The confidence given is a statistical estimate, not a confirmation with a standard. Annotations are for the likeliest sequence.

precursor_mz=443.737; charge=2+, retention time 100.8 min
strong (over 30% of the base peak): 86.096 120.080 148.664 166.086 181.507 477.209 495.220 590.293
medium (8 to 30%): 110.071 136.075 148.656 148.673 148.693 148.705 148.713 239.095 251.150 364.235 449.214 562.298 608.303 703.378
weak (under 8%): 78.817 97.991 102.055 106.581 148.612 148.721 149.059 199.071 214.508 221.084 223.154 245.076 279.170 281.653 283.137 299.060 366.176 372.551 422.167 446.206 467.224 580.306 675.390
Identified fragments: 166.086 y(1) | 279.170 y(2) | 245.076 b(2) | 495.220 b(4) | 608.303 b(5) | 477.209 b(4)-H2O | 590.293 b(5)-H2O | 703.378 b(6)-H2O | 102.055 a(1) | 467.224 a(4) | 580.306 a(5) | 223.154 internal LH-CO | 251.150 internal LH | 364.235 internal LHI | 366.176 internal DLH | 86.096 Imm-L/I | 110.071 Imm-H | 120.080 Imm-F
Candidates, best first:
1. EDLHILF (95%)
Mods: none | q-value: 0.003 | Species: Homo sapiens | Peptide ends: one end was not made by the enzyme

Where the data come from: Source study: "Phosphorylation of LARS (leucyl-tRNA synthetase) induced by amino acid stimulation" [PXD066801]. Taxon: Homo sapiens. Conditions of this sample: strain: HEK293T; material: cells; genotype: overexpression of FLAG-tagged LARS; extract: anti-FLAG affinity purification, in-gel digest of LARS band. The protease here was trypsin. Instrument = Orbitrap Eclipse.